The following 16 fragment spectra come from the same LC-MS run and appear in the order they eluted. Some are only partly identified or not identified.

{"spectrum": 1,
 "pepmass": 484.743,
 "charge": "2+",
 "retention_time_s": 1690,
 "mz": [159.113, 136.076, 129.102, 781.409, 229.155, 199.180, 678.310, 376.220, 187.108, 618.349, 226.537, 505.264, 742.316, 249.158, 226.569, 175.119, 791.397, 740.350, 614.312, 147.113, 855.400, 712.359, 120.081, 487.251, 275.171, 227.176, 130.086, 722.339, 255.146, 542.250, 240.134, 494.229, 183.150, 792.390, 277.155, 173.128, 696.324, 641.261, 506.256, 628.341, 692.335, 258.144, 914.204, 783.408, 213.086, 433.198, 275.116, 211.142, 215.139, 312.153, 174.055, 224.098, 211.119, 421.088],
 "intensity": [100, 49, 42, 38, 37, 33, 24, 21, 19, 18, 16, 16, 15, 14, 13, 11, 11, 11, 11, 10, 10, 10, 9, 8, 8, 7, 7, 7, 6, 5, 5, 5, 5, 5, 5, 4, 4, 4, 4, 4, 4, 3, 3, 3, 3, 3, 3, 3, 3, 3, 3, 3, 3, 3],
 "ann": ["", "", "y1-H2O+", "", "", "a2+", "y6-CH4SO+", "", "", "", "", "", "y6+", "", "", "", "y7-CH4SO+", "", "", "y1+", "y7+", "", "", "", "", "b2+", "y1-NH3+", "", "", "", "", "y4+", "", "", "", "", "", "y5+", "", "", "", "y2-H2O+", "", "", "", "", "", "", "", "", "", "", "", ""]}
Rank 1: ILTM(+15.99)M(+15.99)AEK
Match probability: 0.90
Intensity explained: 26%; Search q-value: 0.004; Source protein: Ketoreductase domain-containing protein (Ferpe_0221, H9UA29)

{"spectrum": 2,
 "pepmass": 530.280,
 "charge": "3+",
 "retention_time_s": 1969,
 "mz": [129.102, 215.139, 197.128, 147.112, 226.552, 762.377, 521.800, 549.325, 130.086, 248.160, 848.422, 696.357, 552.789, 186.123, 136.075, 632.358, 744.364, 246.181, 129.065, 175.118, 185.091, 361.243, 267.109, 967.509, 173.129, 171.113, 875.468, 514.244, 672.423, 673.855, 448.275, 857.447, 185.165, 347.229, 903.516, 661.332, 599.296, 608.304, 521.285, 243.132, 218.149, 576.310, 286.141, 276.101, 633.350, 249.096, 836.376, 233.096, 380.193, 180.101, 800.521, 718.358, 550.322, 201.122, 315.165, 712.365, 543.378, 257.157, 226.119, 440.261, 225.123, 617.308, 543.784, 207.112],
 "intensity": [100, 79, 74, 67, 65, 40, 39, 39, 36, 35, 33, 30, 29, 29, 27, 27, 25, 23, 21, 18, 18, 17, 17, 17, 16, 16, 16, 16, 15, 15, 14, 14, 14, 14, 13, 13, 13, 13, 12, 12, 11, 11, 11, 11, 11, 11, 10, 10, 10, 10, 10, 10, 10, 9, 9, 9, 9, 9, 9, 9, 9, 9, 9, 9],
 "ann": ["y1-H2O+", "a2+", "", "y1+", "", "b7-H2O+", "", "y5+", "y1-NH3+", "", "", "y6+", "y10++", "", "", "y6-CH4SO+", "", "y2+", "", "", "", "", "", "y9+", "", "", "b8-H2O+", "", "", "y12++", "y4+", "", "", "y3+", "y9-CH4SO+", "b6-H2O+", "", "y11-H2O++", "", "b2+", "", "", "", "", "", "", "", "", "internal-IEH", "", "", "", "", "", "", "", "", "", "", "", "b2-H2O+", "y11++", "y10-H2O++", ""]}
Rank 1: EIIEHGTIM(+15.99)TTTVK
Match probability: 0.99
Intensity explained: 46%; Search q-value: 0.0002; Source protein: Large ribosomal subunit protein bL17 (rplQ, H9UD68)

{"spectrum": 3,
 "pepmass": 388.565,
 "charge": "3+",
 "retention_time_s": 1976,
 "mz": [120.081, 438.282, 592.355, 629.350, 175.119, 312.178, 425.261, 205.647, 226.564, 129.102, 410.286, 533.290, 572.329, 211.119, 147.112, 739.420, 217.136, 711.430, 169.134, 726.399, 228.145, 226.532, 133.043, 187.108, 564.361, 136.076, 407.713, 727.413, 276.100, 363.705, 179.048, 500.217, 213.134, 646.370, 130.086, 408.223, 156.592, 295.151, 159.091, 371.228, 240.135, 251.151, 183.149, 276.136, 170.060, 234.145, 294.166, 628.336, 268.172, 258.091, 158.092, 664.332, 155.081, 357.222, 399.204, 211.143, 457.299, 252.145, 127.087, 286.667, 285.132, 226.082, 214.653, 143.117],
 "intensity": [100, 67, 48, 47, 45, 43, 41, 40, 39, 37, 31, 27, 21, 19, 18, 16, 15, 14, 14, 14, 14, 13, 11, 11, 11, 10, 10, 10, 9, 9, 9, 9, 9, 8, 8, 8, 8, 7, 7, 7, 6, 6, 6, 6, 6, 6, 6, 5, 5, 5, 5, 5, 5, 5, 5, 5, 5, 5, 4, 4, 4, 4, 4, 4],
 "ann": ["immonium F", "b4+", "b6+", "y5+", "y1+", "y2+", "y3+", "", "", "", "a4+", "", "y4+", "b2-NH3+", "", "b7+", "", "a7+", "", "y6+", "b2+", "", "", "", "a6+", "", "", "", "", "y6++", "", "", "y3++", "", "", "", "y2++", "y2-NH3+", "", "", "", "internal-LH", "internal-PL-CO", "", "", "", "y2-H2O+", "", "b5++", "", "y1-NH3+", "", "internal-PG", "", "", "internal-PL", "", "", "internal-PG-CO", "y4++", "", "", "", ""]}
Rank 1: ARPLPGFLHR
Match probability: 0.99
Intensity explained: 61%; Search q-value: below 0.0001; Source protein: NADH:ubiquinone oxidoreductase 49 kD subunit 7 (Ferpe_2011, H9UEW5)

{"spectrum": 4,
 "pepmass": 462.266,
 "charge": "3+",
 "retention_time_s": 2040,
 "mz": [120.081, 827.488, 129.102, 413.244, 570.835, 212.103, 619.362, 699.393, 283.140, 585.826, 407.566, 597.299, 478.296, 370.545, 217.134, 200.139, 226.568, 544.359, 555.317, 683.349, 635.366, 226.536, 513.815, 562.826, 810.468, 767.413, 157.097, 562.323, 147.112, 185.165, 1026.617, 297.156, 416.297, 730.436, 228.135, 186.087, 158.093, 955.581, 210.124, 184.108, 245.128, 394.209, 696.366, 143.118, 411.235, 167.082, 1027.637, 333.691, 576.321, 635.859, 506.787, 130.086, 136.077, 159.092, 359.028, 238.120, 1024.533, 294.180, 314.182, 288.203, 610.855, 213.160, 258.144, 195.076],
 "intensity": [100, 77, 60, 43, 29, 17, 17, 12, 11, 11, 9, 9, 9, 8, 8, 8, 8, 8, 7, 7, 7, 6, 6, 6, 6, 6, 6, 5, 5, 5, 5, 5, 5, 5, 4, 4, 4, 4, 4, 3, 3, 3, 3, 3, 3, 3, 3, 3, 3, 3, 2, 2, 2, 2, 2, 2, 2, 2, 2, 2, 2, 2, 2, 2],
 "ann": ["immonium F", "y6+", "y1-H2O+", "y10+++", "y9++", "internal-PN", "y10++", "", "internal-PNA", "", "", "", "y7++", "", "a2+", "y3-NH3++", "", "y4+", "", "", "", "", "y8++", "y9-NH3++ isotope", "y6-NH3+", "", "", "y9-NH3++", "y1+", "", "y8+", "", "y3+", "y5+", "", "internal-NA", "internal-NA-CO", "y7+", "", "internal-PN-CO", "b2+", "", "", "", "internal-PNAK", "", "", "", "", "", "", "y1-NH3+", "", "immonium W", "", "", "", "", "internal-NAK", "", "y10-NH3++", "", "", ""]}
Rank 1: FPNAKPWQIRK
Match probability: 0.99
Intensity explained: 75%; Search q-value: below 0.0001; Source protein: Fervidolysin (fls, Q93LQ6)

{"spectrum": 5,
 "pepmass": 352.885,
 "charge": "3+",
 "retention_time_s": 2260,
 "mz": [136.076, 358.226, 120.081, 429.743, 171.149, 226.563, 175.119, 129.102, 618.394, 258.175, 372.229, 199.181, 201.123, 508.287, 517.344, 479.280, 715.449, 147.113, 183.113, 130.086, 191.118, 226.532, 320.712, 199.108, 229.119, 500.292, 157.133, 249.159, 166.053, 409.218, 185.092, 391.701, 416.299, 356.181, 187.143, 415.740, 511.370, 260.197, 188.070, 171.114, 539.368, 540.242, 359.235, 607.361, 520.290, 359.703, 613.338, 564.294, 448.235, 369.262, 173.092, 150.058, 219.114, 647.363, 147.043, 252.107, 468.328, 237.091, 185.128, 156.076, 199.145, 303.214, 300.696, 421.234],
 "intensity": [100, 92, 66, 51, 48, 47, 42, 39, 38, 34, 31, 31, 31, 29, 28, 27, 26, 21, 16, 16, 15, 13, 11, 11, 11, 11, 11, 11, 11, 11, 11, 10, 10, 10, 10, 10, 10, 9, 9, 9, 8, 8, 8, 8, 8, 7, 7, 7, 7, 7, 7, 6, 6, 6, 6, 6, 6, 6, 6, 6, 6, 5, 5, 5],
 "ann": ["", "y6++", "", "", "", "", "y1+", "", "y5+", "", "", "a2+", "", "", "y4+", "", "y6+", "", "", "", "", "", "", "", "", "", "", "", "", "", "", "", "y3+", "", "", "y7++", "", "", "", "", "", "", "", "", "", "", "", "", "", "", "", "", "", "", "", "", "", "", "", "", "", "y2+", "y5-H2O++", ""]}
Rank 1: LLDPTTLKR
Match probability: 0.99
Intensity explained: 24%; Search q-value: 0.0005; Source protein: Uncharacterized protein (Ferpe_1333, H9UD17)

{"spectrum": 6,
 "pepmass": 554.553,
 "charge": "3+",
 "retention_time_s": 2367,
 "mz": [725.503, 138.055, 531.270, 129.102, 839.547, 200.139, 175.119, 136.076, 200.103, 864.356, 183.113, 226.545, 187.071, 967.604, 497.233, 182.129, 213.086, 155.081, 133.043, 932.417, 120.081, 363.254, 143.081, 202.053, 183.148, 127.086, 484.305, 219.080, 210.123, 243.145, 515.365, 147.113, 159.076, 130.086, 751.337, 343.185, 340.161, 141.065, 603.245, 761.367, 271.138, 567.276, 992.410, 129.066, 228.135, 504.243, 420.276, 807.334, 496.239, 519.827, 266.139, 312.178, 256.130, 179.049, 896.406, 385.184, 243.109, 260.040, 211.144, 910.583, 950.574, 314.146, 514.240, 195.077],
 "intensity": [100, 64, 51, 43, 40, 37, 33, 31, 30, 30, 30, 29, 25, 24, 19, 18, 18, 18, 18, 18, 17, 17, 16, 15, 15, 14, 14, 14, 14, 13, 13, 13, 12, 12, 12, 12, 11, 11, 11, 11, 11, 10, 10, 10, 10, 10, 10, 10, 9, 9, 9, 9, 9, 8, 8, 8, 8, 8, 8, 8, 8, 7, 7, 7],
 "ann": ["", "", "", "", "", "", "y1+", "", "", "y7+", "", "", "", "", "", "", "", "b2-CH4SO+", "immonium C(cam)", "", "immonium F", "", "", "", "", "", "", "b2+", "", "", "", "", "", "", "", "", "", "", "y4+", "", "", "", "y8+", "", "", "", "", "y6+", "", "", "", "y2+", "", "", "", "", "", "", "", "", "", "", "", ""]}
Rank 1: AM(+15.99)FGSC(+57.02)QGGFC(+57.02)MHR
Match probability: 0.90
Intensity explained: 15%; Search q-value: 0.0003; Source protein: Dehydrogenase (Ferpe_0972, H9UC39)

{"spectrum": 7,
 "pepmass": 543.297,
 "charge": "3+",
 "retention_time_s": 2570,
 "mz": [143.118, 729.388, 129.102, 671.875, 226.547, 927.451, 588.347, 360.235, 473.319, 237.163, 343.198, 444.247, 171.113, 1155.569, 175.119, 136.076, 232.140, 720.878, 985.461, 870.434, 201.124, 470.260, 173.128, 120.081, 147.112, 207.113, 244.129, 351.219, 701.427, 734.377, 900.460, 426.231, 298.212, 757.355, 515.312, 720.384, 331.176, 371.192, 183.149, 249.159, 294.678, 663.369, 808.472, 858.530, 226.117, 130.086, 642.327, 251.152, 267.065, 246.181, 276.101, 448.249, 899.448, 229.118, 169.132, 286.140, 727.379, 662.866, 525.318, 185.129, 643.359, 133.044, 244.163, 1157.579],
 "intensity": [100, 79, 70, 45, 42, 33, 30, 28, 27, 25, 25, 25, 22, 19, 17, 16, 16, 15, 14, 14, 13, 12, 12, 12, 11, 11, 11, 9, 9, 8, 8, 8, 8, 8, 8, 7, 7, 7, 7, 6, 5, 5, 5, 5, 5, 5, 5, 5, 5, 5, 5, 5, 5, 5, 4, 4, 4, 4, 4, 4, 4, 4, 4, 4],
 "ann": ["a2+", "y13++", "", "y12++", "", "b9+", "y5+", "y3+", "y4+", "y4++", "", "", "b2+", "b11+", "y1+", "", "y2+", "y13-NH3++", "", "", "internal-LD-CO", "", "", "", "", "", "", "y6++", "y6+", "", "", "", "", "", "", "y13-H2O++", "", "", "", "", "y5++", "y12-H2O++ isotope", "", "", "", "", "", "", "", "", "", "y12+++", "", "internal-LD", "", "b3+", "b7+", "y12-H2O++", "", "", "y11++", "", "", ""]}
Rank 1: GLDGVREAEIDIKGR
Match probability: 0.99
Intensity explained: 56%; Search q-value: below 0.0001; Source protein: Hydrogenase, Fe-only (Ferpe_0292, H9UA90)

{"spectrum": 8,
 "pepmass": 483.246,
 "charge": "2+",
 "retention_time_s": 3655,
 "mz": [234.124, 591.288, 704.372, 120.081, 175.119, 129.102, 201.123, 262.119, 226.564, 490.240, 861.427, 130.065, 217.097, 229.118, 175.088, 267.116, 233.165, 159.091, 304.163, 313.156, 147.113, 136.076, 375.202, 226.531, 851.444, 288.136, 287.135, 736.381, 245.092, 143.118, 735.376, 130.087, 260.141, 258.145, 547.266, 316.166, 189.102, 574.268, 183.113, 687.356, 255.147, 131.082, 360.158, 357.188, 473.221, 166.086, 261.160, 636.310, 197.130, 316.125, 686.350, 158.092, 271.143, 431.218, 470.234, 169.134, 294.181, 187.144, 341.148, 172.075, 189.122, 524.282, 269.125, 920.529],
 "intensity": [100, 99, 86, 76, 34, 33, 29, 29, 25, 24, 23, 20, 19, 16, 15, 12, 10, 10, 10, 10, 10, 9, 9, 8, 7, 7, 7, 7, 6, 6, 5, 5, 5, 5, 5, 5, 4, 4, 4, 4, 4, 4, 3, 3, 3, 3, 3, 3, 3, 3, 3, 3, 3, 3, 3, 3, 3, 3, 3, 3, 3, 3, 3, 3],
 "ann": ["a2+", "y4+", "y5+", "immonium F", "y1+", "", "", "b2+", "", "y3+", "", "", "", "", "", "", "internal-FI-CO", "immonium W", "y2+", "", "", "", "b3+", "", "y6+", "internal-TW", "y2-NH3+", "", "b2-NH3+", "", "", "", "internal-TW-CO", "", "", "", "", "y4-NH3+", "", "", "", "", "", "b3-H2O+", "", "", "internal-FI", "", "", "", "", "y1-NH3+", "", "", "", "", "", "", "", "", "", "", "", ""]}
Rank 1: NFITWER
Match probability: 0.99
Intensity explained: 61%; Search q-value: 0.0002

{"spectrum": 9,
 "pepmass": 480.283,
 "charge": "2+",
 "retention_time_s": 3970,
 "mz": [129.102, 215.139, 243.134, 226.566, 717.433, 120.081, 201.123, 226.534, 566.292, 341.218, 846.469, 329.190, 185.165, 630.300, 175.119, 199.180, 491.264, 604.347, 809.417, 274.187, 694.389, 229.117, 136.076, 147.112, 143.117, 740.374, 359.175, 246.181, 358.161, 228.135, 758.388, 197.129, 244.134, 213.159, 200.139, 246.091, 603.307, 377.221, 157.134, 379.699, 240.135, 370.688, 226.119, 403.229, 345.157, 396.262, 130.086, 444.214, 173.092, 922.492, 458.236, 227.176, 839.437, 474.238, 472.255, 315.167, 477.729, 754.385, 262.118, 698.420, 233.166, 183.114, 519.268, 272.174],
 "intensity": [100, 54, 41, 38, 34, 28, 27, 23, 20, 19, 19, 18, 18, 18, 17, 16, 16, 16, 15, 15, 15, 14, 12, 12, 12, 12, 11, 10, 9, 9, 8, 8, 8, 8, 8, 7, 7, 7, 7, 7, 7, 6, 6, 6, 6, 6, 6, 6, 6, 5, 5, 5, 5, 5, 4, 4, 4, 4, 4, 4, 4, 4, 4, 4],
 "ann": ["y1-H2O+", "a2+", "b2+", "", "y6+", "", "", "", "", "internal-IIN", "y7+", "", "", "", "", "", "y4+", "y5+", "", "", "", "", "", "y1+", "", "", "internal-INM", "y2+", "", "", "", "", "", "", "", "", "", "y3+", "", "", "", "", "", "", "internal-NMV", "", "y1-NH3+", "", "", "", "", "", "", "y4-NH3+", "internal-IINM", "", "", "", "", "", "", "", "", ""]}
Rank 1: LEIINMVK
Match probability: 0.99
Intensity explained: 42%; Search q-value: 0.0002; Source protein: NADH:ubiquinone oxidoreductase, NADH-binding (51 kD) subunit (Ferpe_0861, H9UBT2)

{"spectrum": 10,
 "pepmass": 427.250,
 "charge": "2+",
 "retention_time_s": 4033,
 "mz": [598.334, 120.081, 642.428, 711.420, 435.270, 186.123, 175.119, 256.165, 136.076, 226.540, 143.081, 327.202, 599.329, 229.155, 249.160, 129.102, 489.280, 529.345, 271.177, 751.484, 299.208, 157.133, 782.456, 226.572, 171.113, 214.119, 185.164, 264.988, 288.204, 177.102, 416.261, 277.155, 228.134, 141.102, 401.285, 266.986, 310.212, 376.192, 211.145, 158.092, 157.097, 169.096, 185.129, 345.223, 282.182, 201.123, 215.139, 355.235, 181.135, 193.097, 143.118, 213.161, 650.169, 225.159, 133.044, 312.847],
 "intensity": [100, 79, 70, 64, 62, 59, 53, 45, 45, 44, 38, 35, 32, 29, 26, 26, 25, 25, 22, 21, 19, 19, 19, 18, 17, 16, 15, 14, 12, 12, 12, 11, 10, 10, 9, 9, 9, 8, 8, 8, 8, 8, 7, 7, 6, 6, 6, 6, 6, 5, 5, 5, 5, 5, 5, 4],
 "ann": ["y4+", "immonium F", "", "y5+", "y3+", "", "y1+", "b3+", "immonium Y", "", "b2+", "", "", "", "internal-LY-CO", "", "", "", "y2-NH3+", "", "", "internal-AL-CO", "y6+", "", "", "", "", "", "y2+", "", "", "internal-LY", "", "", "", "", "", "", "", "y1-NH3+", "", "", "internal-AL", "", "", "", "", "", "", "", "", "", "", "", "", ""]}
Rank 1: AALYFLR
Match probability: 0.99
Intensity explained: 49%; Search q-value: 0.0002; Source protein: CRISPR system single-strand-specific deoxyribonuclease Cas10/Csm1 (subtype III-A) (Ferpe_1554, H9UDM8)

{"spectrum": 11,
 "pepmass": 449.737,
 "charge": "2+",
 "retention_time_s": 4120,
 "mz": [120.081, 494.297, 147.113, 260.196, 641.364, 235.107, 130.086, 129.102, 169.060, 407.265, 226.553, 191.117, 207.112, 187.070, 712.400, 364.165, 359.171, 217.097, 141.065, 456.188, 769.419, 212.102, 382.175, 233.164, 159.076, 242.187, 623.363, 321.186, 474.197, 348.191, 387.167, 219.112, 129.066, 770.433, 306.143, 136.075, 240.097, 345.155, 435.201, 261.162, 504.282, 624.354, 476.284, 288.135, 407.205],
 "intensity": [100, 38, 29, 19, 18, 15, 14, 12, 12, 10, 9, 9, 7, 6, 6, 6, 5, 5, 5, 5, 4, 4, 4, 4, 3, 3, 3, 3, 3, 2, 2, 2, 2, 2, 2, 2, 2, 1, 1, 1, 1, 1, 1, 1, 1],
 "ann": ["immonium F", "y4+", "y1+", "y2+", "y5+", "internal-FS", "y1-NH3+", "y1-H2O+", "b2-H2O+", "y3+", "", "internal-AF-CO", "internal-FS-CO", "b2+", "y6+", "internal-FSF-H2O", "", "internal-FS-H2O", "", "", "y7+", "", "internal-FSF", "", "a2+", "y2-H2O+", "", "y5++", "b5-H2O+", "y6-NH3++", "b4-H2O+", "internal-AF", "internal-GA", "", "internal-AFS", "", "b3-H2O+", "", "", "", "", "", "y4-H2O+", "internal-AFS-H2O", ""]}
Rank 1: EGAFSFLK
Match probability: 0.99
Intensity explained: 89%; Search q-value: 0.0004; Source protein: Nitroreductase (Ferpe_0638, H9UB74)

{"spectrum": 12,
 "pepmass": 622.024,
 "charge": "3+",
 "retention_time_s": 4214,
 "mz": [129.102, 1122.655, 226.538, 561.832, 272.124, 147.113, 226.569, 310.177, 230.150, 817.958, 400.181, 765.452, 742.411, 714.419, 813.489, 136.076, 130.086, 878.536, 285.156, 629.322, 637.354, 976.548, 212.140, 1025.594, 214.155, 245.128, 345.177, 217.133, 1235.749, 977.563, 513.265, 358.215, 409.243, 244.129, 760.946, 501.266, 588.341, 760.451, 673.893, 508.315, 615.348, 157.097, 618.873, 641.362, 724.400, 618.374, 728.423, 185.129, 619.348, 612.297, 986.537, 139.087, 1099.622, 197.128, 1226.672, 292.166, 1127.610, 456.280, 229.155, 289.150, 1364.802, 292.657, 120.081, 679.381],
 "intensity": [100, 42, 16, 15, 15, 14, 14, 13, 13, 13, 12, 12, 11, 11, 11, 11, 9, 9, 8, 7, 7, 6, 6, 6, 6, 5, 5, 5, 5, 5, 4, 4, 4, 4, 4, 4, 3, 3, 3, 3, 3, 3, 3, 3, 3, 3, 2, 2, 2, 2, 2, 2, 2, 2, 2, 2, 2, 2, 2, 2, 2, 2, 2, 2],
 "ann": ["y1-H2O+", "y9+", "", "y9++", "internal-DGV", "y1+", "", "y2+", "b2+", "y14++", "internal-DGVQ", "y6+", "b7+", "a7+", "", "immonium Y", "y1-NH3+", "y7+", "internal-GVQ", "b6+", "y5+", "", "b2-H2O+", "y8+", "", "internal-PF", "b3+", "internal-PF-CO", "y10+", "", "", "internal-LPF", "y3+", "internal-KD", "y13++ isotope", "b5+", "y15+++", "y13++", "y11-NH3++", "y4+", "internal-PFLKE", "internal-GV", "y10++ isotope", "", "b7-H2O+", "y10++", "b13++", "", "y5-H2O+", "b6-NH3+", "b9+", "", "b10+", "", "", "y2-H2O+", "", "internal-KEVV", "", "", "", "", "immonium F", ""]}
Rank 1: TKDGVQLPFLKEVVYK
Match probability: 0.99
Intensity explained: 83%; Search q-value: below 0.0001; Source protein: ABC-type dipeptide transport system, periplasmic component (Ferpe_1837, H9UEE5)

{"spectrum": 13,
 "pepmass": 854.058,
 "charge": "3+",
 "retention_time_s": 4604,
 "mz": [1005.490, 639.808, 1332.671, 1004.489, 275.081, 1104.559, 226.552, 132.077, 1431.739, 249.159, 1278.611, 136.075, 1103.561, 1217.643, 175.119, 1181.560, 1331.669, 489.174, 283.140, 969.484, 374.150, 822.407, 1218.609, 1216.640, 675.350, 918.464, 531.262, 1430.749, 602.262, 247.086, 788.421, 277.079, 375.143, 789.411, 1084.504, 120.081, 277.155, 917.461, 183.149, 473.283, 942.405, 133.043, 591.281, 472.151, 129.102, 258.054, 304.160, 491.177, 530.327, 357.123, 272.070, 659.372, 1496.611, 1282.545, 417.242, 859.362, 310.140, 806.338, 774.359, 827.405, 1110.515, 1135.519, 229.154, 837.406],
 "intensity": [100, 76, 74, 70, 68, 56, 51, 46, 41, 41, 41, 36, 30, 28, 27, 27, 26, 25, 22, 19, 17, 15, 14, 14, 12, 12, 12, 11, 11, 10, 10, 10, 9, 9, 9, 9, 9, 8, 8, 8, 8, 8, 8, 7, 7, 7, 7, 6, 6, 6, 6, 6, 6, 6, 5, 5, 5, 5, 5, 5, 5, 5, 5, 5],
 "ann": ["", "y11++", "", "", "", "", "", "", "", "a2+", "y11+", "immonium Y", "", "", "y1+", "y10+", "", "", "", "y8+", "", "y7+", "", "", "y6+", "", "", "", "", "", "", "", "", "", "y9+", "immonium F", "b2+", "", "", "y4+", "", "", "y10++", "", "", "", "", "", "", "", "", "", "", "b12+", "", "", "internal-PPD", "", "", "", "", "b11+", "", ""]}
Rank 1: YIGSGKWDGNGM(+15.99)PPDFFSDINAR
Match probability: 0.90
Intensity explained: 28%; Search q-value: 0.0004; Source protein: ABC-type dipeptide transport system, periplasmic component (Ferpe_2007, H9UEW1)
Probable second peptide in the scan: NC(+57.02)VDLVSEEELLER [z=2] - 275.081: b2+ | 304.160: y2+ | 374.150: b3+ | 417.242: y3+ | 489.174: b4+ | 530.327: y4+ | 602.262: b5+ | 659.372: y5+ | 917.461: y7+ | 1004.489: y8+ | 1103.561: y9+ | 1216.640: y10+ | 1331.669: y11+

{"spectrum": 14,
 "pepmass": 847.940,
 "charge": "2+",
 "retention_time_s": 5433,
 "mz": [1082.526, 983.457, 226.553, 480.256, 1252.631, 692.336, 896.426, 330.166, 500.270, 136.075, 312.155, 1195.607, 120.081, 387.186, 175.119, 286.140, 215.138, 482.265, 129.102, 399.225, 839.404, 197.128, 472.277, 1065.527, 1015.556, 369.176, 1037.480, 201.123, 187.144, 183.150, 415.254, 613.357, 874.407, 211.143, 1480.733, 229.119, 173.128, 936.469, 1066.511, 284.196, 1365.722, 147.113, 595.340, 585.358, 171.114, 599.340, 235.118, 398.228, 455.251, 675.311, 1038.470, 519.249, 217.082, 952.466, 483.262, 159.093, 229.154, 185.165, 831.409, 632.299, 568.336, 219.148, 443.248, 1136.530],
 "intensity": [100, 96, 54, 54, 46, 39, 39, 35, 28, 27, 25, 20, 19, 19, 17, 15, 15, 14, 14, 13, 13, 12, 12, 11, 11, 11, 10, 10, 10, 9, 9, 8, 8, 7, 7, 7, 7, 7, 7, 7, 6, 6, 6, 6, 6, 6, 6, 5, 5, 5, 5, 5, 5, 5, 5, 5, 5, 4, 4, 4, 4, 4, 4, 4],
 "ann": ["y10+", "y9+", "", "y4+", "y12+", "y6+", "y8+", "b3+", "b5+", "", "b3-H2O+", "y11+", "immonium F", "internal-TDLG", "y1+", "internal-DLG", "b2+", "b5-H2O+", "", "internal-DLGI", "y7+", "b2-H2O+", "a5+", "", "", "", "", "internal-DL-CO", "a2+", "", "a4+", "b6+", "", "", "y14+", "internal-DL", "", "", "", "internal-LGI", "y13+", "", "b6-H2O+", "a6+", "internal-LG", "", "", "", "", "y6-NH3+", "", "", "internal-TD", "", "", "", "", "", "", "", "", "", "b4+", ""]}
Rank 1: LTDLGIVSGFPDGTFR
Match probability: 0.99
Intensity explained: 73%; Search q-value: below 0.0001; Source protein: S-layer protein (Ferpe_0956, H9UC23)

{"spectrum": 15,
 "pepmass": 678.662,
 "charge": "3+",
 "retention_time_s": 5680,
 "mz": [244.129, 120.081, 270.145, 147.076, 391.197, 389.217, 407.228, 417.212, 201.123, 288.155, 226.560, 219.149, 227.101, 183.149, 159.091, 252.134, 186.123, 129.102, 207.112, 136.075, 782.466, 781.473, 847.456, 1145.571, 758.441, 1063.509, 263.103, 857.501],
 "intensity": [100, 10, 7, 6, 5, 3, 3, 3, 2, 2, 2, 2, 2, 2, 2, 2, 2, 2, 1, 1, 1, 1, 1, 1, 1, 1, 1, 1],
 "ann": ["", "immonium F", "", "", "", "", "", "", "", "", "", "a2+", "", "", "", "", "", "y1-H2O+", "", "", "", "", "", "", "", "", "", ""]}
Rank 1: FVFMNLDDFEKMEIQK
Match probability: 0.60
Next best: another sequence or form (confidence 0.40)

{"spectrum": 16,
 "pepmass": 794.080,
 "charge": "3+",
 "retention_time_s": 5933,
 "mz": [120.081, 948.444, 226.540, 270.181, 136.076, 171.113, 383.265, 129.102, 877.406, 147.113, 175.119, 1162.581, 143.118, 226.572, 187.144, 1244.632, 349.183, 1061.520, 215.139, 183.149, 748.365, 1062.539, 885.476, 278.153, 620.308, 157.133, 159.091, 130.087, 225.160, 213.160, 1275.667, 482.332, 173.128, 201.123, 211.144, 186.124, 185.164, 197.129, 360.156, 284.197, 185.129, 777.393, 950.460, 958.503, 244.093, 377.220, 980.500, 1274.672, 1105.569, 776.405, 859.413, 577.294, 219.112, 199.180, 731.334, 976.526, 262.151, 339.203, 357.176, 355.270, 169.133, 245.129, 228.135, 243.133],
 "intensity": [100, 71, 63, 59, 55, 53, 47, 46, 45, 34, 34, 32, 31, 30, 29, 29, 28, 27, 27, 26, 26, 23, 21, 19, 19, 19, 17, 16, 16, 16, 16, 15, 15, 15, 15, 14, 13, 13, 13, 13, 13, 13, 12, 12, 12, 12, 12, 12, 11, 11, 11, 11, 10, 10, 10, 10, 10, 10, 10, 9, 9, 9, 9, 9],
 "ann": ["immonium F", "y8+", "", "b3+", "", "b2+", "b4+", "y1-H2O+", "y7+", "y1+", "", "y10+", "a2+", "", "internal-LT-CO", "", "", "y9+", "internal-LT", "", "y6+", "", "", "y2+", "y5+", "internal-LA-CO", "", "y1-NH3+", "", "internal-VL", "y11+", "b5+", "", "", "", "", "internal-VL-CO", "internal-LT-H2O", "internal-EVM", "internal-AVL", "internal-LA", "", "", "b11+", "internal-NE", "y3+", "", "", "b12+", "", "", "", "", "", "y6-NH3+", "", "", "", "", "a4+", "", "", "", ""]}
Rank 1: VAVLVSSGMGGFLTLAEQNEVMK
Match probability: 0.99
Intensity explained: 60%; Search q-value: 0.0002; Source protein: 3-oxoacyl-[acyl-carrier-protein] synthase 2 (Ferpe_0891, H9UBW0)

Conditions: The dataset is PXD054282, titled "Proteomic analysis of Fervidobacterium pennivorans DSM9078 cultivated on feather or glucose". The sample comes from Fervidobacterium pennivorans DSM 9078. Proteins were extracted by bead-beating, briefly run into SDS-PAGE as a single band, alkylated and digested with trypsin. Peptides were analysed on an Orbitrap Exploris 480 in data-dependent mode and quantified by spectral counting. Sample details: strain: DSM 9078; genome: CP003260. Peptides were generated by digestion with trypsin. These spectra were measured on Orbitrap Exploris 480.